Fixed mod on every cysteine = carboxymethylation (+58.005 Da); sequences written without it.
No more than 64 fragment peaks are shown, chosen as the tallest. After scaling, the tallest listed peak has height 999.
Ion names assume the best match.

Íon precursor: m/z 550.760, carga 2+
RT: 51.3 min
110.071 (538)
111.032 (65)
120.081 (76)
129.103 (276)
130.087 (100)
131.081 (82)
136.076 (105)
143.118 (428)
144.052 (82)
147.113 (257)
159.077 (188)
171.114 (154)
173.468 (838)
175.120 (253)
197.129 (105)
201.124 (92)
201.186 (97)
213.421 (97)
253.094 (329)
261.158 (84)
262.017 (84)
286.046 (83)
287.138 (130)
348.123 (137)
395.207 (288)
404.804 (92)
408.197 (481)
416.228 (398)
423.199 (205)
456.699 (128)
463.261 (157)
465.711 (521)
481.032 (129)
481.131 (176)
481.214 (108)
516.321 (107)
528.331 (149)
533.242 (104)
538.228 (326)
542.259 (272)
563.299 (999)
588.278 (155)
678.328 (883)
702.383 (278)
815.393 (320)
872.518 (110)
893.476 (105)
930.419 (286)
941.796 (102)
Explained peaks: 175.12: y1+ +R | 416.23: y4+ +GPS | 563.30: y5+ +F | 678.33: y6+ +D | 815.39: y7+ +H | 408.20: y7++ | 930.42: y8+ +D | 465.71: y8++ | 171.11: b2+ +GL | 423.20: b4+ +DH | 538.23: b5+ +D | 143.12: a2+ | 395.21: a4+ | 253.09: internal-DH | 110.07: imm. H | 120.08: imm. F
Top candidate: GLDHDFGPSR, confident
Mods: none
Bond coverage: 6 of 9
Neutral mass: 1099.505 Da

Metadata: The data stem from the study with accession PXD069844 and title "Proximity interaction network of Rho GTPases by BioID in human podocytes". Sample source (organism): Homo sapiens. Sample details: material: immortalized podocytes, streptavidin pulldown; treatment: BioID bait Rac1; genotype: wild type. The peptides result from digestion with trypsin. Spectra from Orbitrap Fusion.